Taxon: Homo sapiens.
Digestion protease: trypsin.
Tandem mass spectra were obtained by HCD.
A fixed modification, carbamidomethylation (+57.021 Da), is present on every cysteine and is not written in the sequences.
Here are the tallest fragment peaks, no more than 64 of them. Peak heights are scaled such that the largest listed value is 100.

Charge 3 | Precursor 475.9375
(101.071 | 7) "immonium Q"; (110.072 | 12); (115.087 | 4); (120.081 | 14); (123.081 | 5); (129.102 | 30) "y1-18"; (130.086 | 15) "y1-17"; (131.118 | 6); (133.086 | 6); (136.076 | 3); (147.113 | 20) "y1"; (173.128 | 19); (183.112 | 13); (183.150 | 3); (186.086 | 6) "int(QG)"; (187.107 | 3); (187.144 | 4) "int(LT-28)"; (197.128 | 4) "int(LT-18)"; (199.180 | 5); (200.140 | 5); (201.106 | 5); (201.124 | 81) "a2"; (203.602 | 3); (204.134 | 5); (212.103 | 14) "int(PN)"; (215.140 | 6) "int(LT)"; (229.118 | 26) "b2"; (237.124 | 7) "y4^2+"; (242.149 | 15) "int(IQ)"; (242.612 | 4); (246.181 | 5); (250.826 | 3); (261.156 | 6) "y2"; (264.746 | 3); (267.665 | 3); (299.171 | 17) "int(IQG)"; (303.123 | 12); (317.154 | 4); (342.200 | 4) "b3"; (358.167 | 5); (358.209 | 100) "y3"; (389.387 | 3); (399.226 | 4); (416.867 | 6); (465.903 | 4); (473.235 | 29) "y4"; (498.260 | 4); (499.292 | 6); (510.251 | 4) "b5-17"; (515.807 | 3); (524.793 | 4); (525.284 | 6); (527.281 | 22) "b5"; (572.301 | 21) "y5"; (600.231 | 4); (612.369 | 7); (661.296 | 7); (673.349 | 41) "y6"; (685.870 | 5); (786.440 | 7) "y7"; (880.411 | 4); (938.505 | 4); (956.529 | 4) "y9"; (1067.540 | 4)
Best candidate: DLIQGLLTVDPNK
Assignment confidence: firm, 99%
Modifications: none; Chemical formula: C63H108N16O21; Mass error: +2.2 ppm; Intensity explained: 68%; Bond coverage: 11 of 12; Protein match: Ribosomal protein S6 kinase alpha-5 (RPS6KA5, O75582); Residues: 662-674; Organism: Homo sapiens; Order not fixed by the main ion series: D1-L2